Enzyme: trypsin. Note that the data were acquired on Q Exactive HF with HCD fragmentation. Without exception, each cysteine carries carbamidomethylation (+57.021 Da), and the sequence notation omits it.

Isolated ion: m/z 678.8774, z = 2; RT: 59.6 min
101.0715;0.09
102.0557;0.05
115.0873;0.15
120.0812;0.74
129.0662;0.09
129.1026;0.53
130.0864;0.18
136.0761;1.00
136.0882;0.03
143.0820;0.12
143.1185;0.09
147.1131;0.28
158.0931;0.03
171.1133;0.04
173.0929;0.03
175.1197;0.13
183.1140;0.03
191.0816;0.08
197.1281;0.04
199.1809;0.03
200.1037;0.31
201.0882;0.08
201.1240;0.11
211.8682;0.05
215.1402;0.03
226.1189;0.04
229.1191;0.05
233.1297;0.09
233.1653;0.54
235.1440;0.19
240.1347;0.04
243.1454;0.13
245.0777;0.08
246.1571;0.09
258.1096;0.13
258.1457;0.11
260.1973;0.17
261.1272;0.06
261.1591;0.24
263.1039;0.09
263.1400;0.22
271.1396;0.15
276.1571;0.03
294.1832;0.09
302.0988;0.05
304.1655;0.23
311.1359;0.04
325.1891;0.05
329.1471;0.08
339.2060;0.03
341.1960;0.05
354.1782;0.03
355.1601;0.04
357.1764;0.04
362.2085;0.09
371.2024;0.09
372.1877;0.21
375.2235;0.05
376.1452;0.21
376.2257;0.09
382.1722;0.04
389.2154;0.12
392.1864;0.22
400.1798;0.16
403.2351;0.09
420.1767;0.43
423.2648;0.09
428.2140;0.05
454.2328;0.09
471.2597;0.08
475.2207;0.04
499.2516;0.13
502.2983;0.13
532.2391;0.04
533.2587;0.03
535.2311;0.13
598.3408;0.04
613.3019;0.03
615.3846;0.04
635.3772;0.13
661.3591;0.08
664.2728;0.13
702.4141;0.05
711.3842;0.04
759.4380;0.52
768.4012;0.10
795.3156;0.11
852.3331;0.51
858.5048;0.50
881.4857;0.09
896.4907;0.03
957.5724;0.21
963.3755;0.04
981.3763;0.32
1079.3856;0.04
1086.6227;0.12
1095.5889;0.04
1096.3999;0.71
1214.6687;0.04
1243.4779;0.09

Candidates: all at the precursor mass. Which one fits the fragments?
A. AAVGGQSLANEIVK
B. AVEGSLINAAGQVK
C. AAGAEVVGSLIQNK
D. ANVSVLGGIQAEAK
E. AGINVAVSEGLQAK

AAGAEVVGSLIQNK, option C.

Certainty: 0.99
What each peak is:
147.1131  y1
261.1591  y2
389.2154  y3
502.2983  y4
615.3846  y5
702.4141  y6
759.4380  y7
858.5048  y8
957.5724  y9
1086.6227  y10
1214.6687  y12
143.0820  b2
200.1037  b3
271.1396  b4
400.1798  b5
499.2516  b6
129.1026  y1-18
130.0864  y1-17
243.1454  y2-18
371.2024  y3-18
372.1877  y3-17
382.1722  b5-18
115.0873  a2
471.2597  a6
240.1347  internal-GSL-18
258.1096  internal-GAE
258.1457  internal-GSL
329.1471  internal-AGAE
357.1764  internal-GAEV
101.0715  imm(Q)
102.0557  imm(E)
Further peaks fit a co-eluting peptide: LFDEGMECEAR (2+), giving y1 175.1197, y2 246.1571, y4 535.2311, y5 664.2728, y6 795.3156, y7 852.3331, y8 981.3763, y9 1096.3999, y10 1243.4779